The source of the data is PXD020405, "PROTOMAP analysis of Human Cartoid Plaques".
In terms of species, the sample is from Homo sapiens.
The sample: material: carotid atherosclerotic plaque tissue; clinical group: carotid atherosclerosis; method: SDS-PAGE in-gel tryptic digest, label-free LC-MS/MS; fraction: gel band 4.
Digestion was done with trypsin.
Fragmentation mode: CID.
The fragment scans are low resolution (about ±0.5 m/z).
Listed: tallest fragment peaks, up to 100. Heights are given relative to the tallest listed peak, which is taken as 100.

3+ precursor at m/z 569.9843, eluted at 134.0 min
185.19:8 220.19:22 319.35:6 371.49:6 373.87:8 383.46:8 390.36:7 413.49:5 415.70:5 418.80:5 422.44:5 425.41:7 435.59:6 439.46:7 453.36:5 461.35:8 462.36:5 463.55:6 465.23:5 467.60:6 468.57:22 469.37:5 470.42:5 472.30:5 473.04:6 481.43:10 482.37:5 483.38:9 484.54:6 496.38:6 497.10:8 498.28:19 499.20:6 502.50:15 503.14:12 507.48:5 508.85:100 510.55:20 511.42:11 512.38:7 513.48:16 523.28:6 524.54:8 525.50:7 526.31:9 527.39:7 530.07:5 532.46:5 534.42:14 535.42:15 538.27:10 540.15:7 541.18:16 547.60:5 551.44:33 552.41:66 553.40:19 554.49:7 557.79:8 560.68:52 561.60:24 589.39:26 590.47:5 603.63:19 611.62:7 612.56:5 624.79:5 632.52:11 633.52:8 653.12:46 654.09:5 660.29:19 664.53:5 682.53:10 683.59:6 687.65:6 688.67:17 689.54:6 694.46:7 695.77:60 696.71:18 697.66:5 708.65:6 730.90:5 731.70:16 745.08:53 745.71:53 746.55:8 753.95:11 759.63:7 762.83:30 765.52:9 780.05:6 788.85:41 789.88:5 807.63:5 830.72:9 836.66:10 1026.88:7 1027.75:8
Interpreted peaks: 220.19 = y2; 319.35 = y3; 390.36 = y4; 461.35 = y5; 589.39 = y6; 688.67 = y7; 759.63 = y8; 830.72 = y9; 185.19 = b2; 510.55 = b5; 611.62 = b6; 682.53 = b7; 560.68 = b12^2; 660.29 = b14^2; 695.77 = b15^2; 745.08 = b16^2; 788.85 = b17^2; 664.53 = b7-18; 551.44 = b12-18^2; 590.47 = y6+i; 683.59 = b7+i; 689.54 = y7+i
Proposed peptide: AIPDLTAPVAAVQAAVSN, fairly high, 90%
Modified residues: none; Molecular formula: C75H126N20O25; Mass error: +6.3 ppm; Explained intensity: 32%; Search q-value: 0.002; Protein match: Vinculin (VCL, P18206); Residues: 36-53; Organism: Homo sapiens; Measured neutral mass: 1706.931 Da; Specificity: one end was not made by the enzyme; Residues whose order the peaks leave open: A1-I2, P3-L5, P8-V9